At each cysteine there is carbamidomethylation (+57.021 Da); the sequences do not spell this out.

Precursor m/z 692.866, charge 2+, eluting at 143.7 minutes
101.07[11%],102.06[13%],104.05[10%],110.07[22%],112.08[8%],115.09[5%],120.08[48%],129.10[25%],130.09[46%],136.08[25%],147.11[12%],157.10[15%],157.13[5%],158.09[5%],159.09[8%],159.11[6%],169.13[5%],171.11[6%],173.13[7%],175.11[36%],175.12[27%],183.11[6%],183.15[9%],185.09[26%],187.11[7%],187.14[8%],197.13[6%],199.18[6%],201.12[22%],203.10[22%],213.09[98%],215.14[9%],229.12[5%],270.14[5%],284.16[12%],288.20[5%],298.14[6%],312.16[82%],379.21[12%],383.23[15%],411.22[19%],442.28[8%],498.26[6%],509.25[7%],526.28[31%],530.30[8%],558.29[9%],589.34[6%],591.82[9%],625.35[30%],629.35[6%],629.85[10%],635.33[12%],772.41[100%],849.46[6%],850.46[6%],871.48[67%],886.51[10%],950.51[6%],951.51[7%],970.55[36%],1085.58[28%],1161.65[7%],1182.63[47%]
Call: TTPDVVFVFGFR (confidence 99%)
Modifications: none
Formula: C67H97N15O17
Calculated monoisotopic mass: 1383.7187 Da
Bonds covered: 9 of 11
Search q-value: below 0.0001
Order not shown by the fragments: G10-F11
Peak annotations:
imm F	120.08
y1-NH3	158.09
a2	175.11
y1	175.12
b2-H2O	185.09
b2	203.10
internal PD	213.09
internal PDV	312.16
y3	379.21
internal PDVV	411.22
y4-NH3	509.25
y4	526.28
internal PDVVF	558.29
y10(2+)	591.82
y5	625.35
y6	772.41
y7	871.48
y8	970.55
y9	1085.58
y10	1182.63

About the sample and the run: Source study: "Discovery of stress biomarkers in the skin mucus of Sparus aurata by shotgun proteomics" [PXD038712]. Derived from Sparus aurata. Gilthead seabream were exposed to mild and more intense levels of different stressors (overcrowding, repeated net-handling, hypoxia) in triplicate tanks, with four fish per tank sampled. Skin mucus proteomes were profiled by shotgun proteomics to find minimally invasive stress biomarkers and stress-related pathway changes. Sample details: material: skin mucus; treatment: repeated net-handling. The proteins had been digested by trypsin. Data were collected on Q Exactive.